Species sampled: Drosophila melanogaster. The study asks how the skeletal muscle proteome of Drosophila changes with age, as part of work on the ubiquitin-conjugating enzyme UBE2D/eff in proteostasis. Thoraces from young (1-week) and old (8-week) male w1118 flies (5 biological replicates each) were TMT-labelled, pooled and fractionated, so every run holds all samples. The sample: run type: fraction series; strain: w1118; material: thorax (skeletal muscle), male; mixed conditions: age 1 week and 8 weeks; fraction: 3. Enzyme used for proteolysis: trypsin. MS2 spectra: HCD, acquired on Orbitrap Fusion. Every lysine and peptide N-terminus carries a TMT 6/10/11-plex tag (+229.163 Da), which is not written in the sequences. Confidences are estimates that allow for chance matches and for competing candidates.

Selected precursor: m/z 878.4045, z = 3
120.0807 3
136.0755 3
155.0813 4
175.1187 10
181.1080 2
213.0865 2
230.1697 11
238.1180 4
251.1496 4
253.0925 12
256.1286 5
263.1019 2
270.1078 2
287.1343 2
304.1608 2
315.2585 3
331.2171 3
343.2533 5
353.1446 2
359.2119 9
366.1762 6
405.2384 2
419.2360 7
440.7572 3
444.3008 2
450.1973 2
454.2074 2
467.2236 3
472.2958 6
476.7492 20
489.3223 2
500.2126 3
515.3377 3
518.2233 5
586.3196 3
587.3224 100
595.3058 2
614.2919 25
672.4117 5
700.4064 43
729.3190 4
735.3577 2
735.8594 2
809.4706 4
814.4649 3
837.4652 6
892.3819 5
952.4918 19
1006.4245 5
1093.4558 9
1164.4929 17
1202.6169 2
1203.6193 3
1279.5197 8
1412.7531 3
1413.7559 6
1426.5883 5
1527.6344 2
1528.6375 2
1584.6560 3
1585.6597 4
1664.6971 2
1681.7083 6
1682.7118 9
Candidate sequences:
1. ELDIHDPGTFDASNYDFYER | 99%
Mods: only the fixed ones
Formula: C115[13C]4H166N27[15N]O40
Monoisotopic mass: 2632.1921 Da
Precursor error: -0.2 ppm
Intensity explained: 90%
Backbone bonds with an ion: 19 of 19
Protein match: No-mechanoreceptor potential A long isoform (nompA, Q9BMD5)
Position in protein: 991-1010
Order taken from the database: none
Ions assigned: {"587.3224": "b3+", "700.4064": "b4+", "614.2919": "y4+", "476.7492": "b6++", "952.4918": "b6+", "1164.4929": "y9+", "253.0925": "HD internal", "230.1697": "intact tag", "175.1187": "y1+", "1682.7118": "y14+ isotope", "1093.4558": "y8+", "359.2119": "b1+", "1279.5197": "y10+", "419.2360": "b5++", "837.4652": "b5+", "1681.7083": "y14+", "472.2958": "b2+", "366.1762": "DIH internal", "518.2233": "PGTFD internal", "1426.5883": "y11+", "256.1286": "PGT internal", "672.4117": "a4+", "892.3819": "y6+", "1006.4245": "y7+", "155.0813": "PG internal", "729.3190": "y5+", "238.1180": "PGT-H2O internal", "809.4706": "a5+", "251.1496": "IH internal", "1585.6597": "y13+ isotope", "120.0807": "F immonium", "467.2236": "y3+", "331.2171": "a1+", "1584.6560": "y13+", "136.0755": "Y immonium", "595.3058": "b9-H2O++", "1528.6375": "y12+ isotope", "1527.6344": "y12+", "270.1078": "DPG internal", "287.1343": "y2-NH3+", "735.8594": "b11++ isotope", "263.1019": "FD internal", "304.1608": "y2+", "444.3008": "a2+", "450.1973": "y3-NH3+", "213.0865": "DP internal", "735.3577": "b11++", "1664.6971": "y14-NH3+"}